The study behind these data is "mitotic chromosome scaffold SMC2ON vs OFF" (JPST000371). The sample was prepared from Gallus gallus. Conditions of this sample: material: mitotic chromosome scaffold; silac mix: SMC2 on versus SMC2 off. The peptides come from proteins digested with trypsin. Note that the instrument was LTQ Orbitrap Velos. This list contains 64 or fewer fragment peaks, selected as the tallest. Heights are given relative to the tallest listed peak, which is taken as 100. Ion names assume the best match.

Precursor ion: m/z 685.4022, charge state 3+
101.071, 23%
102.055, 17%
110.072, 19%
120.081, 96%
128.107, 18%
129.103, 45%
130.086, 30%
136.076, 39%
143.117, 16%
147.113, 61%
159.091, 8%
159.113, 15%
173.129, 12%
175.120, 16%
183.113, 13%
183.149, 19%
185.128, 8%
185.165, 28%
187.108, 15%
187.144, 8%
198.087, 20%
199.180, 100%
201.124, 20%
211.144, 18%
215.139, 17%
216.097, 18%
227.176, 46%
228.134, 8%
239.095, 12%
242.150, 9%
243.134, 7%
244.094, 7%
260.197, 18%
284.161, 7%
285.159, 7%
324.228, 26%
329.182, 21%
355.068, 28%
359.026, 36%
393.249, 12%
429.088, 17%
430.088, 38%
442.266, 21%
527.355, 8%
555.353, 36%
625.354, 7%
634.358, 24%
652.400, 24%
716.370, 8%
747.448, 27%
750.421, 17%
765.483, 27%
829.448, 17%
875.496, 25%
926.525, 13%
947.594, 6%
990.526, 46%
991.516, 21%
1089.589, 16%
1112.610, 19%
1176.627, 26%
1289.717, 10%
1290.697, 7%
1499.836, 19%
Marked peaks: imm(Q) at 101.07 | y1-H2O at 129.10 | y1-NH3 at 130.09 | y1 at 147.11 | int(SV-CO) at 159.11 | int(LS-CO) at 173.13 | int(LS-H2O) at 183.11 | int(LP-CO) at 183.15 | int(AL) at 185.13 | int(SV) at 187.11 | int(GSA-H2O) at 198.09 | a2 at 199.18 | int(LS) at 201.12 | int(LP) at 211.14 | int(GSA) at 216.10 | b2 at 227.18 | int(QL) at 242.15 | int(DQ) at 244.09 | y2 at 260.20 | int(LPL) at 324.23 | int(LGSA) at 329.18 | b5 at 442.27 | a6 at 527.36 | b6 at 555.35 | int(PLLSVD) at 625.35 | y5 at 634.36 | b7 at 652.40 | y6 at 747.45 | y13(2+) at 750.42 | b8 at 765.48 | y7 at 875.50 | y8-CH4SO at 926.53 | b10-H2O at 947.59 | y8 at 990.53 | y9 at 1089.59 | y10 at 1176.63 | y11 at 1289.72 | y13 at 1499.84
Peptide matches:
#1 LLGSALPLLSVDQLQM[+15.9949]VLK (0.99)
Molecular formula: C93H164N22O27S
Mass error: -0.5 ppm
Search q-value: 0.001
Protein match: MYB binding protein 1a (MYBBP1A, A0A8V1AI99)
Residues: 310-328
Organism: Gallus gallus
Precursor neutral mass: 2053.185 Da
Order taken from the database: G3-A5, Q15-V17